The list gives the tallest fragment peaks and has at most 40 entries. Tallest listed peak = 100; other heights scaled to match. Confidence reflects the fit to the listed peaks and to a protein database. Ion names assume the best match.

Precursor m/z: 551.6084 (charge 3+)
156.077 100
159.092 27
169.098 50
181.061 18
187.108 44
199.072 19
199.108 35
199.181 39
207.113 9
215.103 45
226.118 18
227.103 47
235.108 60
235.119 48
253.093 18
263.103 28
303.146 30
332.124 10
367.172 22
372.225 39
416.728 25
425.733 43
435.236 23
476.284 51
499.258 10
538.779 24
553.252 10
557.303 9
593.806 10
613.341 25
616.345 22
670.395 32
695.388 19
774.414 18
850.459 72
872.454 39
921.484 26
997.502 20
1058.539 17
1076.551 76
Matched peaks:
ion	m/z
y1 +H	156.077
y2 +F	303.146
y5 +TVL	616.345
y7 +PH	850.459
y7(2+)	425.733
y9 +PE	1076.551
y9(2+)	538.779
b2 +VD	215.103
y7-H2O(2+)	416.728
y9-H2O	1058.539
y10-H2O(2+)	593.806
a2	187.108
internal PHTV	435.236
internal PHTVLF	695.388
Candidate: VDFSQPEPHTVLFH 90%
Mods: none | Elemental formula: C77H109N19O22 | Monoisotopic mass: 1651.7995 Da | Share of listed intensity explained: 43% | Bond coverage: 6 of 13 | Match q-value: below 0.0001 | Measured neutral mass: 1651.803 Da

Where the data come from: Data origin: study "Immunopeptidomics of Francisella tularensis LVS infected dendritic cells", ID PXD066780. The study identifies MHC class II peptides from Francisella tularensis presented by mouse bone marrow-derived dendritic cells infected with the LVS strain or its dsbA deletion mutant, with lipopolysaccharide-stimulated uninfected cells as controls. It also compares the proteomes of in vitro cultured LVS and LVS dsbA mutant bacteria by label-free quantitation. The experiment did not involve protease digestion of the sample. The instrument was Q Exactive.